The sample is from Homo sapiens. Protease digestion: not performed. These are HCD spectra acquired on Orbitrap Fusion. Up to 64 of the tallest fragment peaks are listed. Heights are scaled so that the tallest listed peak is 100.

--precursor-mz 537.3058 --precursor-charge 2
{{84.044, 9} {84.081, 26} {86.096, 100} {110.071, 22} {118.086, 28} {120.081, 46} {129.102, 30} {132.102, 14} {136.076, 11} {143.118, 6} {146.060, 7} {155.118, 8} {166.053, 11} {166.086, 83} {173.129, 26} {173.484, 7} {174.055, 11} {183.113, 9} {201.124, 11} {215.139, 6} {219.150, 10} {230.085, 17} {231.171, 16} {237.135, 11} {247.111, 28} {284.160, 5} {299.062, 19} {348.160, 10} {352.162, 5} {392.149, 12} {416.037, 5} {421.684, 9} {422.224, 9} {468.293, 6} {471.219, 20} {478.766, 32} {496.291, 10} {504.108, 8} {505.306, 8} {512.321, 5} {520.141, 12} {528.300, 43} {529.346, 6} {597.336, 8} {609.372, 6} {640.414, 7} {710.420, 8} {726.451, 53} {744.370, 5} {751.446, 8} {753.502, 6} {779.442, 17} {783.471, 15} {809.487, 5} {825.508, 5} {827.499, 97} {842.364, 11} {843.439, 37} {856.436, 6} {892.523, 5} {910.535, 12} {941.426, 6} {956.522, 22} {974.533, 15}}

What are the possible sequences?
VM(ox)TPRIELV
Reliability: 0.99

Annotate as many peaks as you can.
86.096 = L/I immonium; 827.499 = y(7); 726.451 = y(6); 528.300 = prec-H2O++; 843.439 = b(7); 478.766 = b(8)++; 247.111 = b(2); 118.086 = y(1); 956.522 = b(8); 779.442 = b(7)-CH4SO; 231.171 = y(2); 974.533 = y(8); 910.535 = y(8)-CH4SO; 496.291 = int(PRIE); 348.160 = b(3); 422.224 = b(7)++; 84.044 = E-H2O immonium; 183.113 = b(2)-CH4SO; 505.306 = prec-CH4SO++; 609.372 = int(PRIEL); 468.293 = int(TPRI); 809.487 = y(7)-H2O; 512.321 = int(RIEL); 892.523 = b(8)-CH4SO; 284.160 = b(3)-CH4SO